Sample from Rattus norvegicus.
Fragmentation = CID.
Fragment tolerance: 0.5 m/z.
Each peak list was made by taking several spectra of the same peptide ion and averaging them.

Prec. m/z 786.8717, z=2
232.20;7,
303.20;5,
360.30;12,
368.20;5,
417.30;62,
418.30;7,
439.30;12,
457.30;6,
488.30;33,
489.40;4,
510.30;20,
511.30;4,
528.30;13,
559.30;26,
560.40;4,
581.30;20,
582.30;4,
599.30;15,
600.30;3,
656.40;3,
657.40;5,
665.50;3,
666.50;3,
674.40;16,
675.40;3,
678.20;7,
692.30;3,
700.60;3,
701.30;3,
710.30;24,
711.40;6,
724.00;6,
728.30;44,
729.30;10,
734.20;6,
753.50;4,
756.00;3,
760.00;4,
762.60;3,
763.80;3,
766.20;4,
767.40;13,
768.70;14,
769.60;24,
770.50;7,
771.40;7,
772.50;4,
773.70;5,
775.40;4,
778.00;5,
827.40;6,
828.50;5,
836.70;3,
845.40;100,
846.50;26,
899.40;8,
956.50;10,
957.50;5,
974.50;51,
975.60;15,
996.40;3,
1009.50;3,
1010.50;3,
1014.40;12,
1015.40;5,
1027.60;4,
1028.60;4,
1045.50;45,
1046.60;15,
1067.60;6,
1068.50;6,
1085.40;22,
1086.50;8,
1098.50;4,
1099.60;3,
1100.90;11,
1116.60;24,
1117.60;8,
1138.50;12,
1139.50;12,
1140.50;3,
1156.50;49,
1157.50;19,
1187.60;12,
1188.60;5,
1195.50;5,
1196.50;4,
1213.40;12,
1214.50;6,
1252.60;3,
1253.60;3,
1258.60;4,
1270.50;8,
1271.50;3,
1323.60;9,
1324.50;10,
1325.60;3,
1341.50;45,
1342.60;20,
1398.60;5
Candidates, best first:
1) TAAAAAAAEGNDAAGGAGR, probability 0.99
Cleavages seen: 14 of 18; Source protein: Oxytocin receptor (Oxtr, P70536); Organism: Rattus norvegicus
Peak annotations: {"y10": 845.40, "y5": 417.30, "y11": 974.50, "b14": 1156.50, "b17": 1341.50, "y12": 1045.50, "b9": 728.30, "y6": 488.30, "y7": 559.30, "y10 iso1": 846.50, "b9-H2O": 710.30, "y13": 1116.60, "b13": 1085.40, "b7-H2O": 510.30, "b8-H2O": 581.30, "b17 iso1": 1342.60, "b14 iso1": 1157.50, "y8": 674.40, "y12 iso1": 1046.60, "b8": 599.30, "y11 iso1": 975.60, "b10-H2O": 767.40, "b7": 528.30, "b14-H2O": 1138.50, "b6-H2O": 439.30, "y14": 1187.60, "y4": 360.30, "b12": 1014.40, "b9 iso1": 729.30, "b17-NH3": 1324.50, "y11-H2O": 956.50, "b17-H2O": 1323.60, "y13 iso1": 1117.60, "b11": 899.40, "b16": 1270.50, "b13 iso1": 1086.50, "y9-NH3": 771.40, "y2": 232.20, "y5 iso1": 418.30, "b13-NH3": 1068.50, "b9-H2O iso1": 711.40, "y10-H2O": 827.40, "b6": 457.30, "y8-NH3": 657.40, "b15-H2O": 1195.50, "b5-H2O": 368.20, "b18": 1398.60, "y14 iso1": 1188.60, "b12 iso1": 1015.40, "y3": 303.20, "y6 iso1": 489.40, "y9-NH3 iso1": 772.50, "b8-H2O iso1": 582.30, "y7 iso1": 560.40, "y13-H2O": 1098.50, "y15": 1258.60, "b16 iso1": 1271.50, "y8 iso1": 675.40, "b16-H2O": 1252.60, "y13-H2O iso1": 1099.60, "b12-H2O": 996.40, "b8 iso1": 600.30, "b17-NH3 iso1": 1325.60}